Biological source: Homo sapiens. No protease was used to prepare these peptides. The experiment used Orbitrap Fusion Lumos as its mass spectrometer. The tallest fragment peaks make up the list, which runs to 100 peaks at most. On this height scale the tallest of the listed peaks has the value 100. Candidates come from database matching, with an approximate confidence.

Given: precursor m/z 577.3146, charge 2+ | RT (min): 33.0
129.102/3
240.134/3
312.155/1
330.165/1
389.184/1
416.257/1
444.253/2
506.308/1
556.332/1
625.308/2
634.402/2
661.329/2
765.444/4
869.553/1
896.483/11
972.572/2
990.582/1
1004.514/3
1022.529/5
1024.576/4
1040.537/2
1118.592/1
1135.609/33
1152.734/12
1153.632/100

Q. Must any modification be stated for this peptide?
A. None.

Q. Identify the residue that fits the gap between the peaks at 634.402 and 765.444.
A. Spacing 131.042 -> methionine (M), residue mass 131.040.

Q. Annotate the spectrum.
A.
  506.308 y4
  634.402 y5
  765.444 y6
  896.483 y7
  1024.576 y8
  389.184 b3
  1022.529 b8
  240.134 b2-18
  1004.514 b8-18

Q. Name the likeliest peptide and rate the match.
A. EKMMKRFAL
Assignment confidence: near certain, 99%
Other candidates: none close

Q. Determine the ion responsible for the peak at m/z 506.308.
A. Identity of m/z 506.308: y4 - the last 4 residues (RFAL), charge 1+.

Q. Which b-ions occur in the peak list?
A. b3 and b8.

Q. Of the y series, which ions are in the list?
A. y4, y5, y6, y7 and y8.

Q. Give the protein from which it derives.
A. Nucleolar protein 14 (NOP14, P78316), residues 99 to 107.